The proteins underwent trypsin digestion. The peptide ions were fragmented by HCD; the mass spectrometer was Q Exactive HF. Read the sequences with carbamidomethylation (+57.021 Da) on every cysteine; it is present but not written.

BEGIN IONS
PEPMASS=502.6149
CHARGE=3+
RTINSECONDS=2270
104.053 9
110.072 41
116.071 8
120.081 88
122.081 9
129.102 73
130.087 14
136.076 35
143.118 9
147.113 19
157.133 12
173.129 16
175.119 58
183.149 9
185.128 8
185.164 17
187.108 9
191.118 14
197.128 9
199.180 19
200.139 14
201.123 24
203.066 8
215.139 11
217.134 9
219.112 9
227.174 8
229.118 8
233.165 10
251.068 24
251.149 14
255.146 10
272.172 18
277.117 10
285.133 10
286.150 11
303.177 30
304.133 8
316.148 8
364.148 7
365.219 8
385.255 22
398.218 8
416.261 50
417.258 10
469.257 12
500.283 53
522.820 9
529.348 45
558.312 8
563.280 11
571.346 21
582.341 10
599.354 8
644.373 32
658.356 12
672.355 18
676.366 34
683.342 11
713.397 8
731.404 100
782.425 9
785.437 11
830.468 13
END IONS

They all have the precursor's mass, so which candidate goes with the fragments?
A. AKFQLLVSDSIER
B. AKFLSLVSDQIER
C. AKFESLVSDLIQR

C

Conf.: very high, 99%
Fragment assignments: 175.119 = y1, 303.177 = y2, 416.261 = y3, 529.348 = y4, 644.373 = y5, 731.404 = y6, 830.468 = y7, 200.139 = b2, 563.280 = b5, 676.366 = b6, 286.150 = y2-NH3, 713.397 = y6-H2O, 658.356 = b6-H2O, 173.129 = int SL-CO, 187.108 = int VS, 199.180 = int LI-CO, 201.123 = int SL, 203.066 = int SD, 227.174 = int LI, 229.118 = int DL, 277.117 = int FE, 316.148 = int SDL, 364.148 = int FES, 120.081 = imm. F